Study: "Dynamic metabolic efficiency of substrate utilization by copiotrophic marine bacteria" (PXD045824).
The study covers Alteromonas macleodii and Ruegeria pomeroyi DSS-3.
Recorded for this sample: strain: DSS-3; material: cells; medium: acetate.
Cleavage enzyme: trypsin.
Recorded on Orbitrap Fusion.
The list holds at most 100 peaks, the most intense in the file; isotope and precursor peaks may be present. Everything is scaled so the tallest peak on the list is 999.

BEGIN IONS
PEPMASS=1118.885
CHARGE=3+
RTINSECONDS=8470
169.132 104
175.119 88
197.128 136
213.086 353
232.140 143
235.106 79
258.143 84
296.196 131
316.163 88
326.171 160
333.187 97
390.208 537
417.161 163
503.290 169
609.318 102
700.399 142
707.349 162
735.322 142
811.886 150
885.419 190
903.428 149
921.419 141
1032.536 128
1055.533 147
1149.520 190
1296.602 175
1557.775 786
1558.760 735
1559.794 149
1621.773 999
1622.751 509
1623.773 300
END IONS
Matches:
1) FSVTDGGASVPVVFTGVLPDLFAENQGM(ox)IGTGR, probability 90%
Calculated mass: 3353.6602 Da
Share of listed intensity explained: 54%
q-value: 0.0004
Protein's organism: Ruegeria pomeroyi
Fragment annotation: int(VP-CO) 169.13, y1 175.12, int(VP) 197.13, int(PD) 213.09, y2 232.14, b2 235.11, int(ASV) 258.14, int(VPV) 296.20, b3-H2O 316.16, int(LPD) 326.17, y3 333.19, y4 390.21, y5 503.29, y7 707.35, b8 735.32, b10-H2O 903.43, b10 921.42, y11 1149.52, y12 1296.60, y15 1621.77